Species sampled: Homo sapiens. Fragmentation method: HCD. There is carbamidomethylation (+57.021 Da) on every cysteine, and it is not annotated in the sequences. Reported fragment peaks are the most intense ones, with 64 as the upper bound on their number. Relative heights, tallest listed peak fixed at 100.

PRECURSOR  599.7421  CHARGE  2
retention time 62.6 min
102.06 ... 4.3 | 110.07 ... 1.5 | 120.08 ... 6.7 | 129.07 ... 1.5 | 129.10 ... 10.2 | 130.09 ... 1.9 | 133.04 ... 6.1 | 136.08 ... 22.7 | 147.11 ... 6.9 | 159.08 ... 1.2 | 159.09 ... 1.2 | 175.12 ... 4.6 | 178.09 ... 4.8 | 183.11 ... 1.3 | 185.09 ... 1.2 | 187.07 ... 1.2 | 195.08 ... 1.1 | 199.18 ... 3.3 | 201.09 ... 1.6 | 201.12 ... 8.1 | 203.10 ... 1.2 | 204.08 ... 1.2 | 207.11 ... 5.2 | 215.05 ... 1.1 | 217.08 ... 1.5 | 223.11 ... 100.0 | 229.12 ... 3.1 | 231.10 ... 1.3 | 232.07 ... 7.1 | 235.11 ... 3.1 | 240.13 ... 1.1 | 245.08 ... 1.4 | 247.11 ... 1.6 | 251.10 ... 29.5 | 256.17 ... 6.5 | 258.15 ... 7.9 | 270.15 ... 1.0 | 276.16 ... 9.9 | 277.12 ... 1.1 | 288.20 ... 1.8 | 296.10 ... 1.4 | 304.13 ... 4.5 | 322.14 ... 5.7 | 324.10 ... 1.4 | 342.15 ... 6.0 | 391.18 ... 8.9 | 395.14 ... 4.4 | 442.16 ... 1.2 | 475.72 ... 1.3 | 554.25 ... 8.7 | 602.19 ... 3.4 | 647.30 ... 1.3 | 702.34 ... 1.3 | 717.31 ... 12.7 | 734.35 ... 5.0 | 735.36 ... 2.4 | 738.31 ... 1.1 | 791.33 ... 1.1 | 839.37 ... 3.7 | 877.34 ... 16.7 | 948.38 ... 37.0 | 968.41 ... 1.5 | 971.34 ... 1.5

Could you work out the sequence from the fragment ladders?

A neutral mass of 1197.470 Da follows from the precursor at m/z 599.7421 with charge 2+.

The y-ion series, read from the C-terminus, with a start of 19.018 (water plus a proton):
y1 147.11: +128.09 = K
y2 276.16: +129.05 = E
y3 391.18: +115.02 = D
y4 554.25: +163.07 = Y
y5 717.31: +163.06 = Y
y6 877.34: +160.03 = C(+57.02)
y7 948.38: +71.04 = A
From the final y ion to the full peptide (MH+): 250.10 = possibly S + Y (order not shown)

We read the b series from the N-terminus, starting from a proton (1.007):
b2 251.10: +250.09 = possibly S + Y (order not shown)
b3 322.14: +71.04 = A

That gives {250.09}ACYYDEK; these steps do not settle the rest.

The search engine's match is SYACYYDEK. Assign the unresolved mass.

The gap of 250.09 is SY, calculated 250.095.
The whole peptide comes to 1197.465 Da, against 1197.470 measured.

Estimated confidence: 99%
Fragment annotation: immonium E 102.06, y1-H2O 129.10, y1-NH3 130.09, immonium C(cam) 133.04, immonium Y 136.08, y1 147.11, int(AC-CO) 204.08, int(YA-CO) 207.11, int(DE-CO) 217.08, a2 223.11, int(AC) 232.07, int(YA) 235.11, int(DE) 245.08, b2 251.10, y2-H2O 258.15, y2 276.16, b3-H2O 304.13, b3 322.14, int(CY) 324.10, y3 391.18, int(YAC) 395.14, int(YYD) 442.16, y4 554.25, int(CYYD) 602.19, y5 717.31, y6 877.34, y7 948.38